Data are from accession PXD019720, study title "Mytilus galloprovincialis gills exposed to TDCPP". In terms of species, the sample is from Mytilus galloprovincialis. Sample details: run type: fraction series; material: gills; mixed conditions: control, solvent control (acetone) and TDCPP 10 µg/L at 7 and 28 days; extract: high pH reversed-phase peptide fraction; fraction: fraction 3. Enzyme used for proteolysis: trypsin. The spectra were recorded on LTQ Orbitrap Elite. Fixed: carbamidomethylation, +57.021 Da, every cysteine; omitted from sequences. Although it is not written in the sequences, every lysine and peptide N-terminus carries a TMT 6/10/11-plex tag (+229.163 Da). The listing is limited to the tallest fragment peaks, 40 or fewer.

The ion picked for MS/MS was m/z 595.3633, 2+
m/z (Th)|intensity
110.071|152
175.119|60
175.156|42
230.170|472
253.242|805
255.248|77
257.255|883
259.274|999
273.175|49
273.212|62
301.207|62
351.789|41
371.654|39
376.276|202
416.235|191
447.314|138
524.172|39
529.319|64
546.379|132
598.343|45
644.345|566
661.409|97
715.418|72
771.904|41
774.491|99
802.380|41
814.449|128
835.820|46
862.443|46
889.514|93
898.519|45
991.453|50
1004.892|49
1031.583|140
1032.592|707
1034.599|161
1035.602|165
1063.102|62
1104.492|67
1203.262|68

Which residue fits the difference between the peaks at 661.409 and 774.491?
The difference is 113.082, which corresponds to leucine or isoleucine (L/I), residue mass 113.084.

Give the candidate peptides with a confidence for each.
- ADLDVAK (0.99)

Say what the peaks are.
230.170 is tag ion, 273.212 is a1, 301.207 is b1, 376.276 is y1, 416.235 is b2, 447.314 is y2, 529.319 is b3, 546.379 is y3, 644.345 is b4, 661.409 is y4, 774.491 is y5, 814.449 is b6, 889.514 is y6